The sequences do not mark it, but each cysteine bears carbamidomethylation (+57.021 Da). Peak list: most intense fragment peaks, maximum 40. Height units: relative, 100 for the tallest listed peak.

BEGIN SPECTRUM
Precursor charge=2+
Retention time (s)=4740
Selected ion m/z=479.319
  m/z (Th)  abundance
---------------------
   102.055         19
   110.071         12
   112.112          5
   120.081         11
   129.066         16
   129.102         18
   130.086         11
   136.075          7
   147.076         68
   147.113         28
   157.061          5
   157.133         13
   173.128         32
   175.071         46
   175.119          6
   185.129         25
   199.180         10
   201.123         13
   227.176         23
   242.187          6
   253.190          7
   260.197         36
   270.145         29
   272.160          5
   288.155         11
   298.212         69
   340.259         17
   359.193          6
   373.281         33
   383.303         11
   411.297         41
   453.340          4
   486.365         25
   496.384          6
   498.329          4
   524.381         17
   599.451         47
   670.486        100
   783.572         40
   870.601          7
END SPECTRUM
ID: SSLALLLLK
Match confidence: 99%
Other candidates: none close
Elemental formula: C45H84N10O12; Calculated mass: 956.6270 Da; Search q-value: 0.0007; Precursor neutral mass: 956.623 Da
Peak annotations:
y6: 670.49
int. LAL: 298.21
a2: 147.08
y5: 599.45
b2: 175.07
int. LALL: 411.30
y7: 783.57
y2: 260.20
y3: 373.28
int. SL-CO: 173.13
b3-H2O: 270.15
y1: 147.11
y4: 486.37
int. LA: 185.13
int. LL: 227.18
y1-H2O: 129.10
int. LLL: 340.26
int. LA-CO: 157.13
int. SL: 201.12
b3: 288.16
y1-NH3: 130.09
int. LL-CO: 199.18
y8: 870.60
b4: 359.19
y2-H2O: 242.19
int. SLA: 272.16
b2-H2O: 157.06

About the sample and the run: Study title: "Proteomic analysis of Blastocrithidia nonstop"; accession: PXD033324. Recorded for this sample: organism: Blastocrithidia nonstop; strain: p57; material: cells; extract: tryptic peptides (FASP). Digest: trypsin. Note that the data were acquired on LTQ Orbitrap Elite with HCD fragmentation.